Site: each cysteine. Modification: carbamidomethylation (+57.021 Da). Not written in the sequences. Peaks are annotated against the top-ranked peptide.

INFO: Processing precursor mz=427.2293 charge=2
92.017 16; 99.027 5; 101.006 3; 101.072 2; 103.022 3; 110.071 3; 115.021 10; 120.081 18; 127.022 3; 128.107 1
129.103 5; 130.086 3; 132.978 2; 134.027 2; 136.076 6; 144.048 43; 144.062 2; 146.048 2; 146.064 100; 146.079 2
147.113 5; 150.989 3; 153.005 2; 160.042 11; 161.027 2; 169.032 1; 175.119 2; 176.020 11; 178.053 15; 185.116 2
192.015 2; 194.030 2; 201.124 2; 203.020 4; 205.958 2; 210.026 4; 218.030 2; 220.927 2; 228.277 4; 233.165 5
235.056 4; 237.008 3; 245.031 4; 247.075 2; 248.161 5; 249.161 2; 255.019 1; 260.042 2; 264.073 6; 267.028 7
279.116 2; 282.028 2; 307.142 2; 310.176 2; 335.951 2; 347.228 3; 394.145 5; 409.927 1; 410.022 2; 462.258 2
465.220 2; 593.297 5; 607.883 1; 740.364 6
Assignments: immonium F (120.081); y6 (740.364); y1-H2O (129.103); y2 (248.161); y5 (593.297); a2 (233.165); y1 (147.113); y3 (347.228); y1-NH3 (130.086); y4 (462.258)
Rank 1: IFMDVTK (0.90)
Mass error: +3.0 ppm; Cleavages seen: 6 of 6; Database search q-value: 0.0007; From protein: Aminopeptidase N (DBV15_03903, A0A4S2KPJ3); Protein positions: 4116-4122; Order taken from the database: none

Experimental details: The sample analysed here came from Temnothorax nylanderi. Proteins were proteolysed with trypsin. The mass spectrometer used was Q Exactive HF, with HCD as the fragmentation method.